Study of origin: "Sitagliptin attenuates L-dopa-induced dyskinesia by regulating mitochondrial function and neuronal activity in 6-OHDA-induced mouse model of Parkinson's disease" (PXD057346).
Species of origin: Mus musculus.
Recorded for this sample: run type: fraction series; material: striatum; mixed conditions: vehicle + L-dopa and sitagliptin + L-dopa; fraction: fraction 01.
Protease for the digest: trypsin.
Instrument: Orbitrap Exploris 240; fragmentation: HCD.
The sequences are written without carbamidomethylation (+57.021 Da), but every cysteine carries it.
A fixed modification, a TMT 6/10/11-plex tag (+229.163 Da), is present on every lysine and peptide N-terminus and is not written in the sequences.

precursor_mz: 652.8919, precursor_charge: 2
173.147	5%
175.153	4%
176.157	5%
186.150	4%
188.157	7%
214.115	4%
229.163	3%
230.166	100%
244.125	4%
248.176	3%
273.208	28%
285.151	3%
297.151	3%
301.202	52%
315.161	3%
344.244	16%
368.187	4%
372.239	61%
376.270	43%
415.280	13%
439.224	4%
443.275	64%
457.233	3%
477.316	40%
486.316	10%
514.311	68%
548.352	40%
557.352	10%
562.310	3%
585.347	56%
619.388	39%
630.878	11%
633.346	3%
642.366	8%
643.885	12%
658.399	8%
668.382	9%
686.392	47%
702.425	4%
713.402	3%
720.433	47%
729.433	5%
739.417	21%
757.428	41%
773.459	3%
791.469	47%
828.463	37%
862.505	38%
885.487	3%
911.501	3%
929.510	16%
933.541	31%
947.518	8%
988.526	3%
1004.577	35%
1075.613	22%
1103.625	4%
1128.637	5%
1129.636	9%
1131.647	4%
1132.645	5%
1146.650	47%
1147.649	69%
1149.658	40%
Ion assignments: y(1) +K (376.270), y(2) +T (477.316), y(3) +A (548.352), y(4) +A (619.388), y(5) +T (720.433), y(6) +A (791.469), y(7) +A (862.505), y(8) +A (933.541), y(9) +A (1004.577), b(1) +A (301.202), b(2) +A (372.239), b(3) +A (443.275), b(4) +A (514.311), b(5) +A (585.347), b(6) +T (686.392), b(7) +A (757.428), b(8) +A (828.463), b(9) +T (929.510), y(5)-H2O (702.425), y(6)-H2O (773.459), b(6)-H2O (668.382), b(7)-H2O (739.417), b(9)-H2O (911.501), a(1) (273.208), a(2) (344.244), a(3) (415.280), a(4) (486.316), a(5) (557.352), a(6) (658.399), a(7) (729.433), precursor-H2O^2 (643.885), internal AAA (214.115), internal AAT (244.125), internal AAAA (285.151), internal AAAT (315.161), intact tag (230.166)
Peptide candidates: {"AAAAATAATK": "high"}
PTMs: only the fixed ones
Calculated mass: 1303.7865 Da
Intensity explained: 78%
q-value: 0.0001
Protein match: Very-long-chain (3R)-3-hydroxyacyl-CoA dehydratase 2 (Hacd2, Q9D3B1)
Neutral mass: 1303.769 Da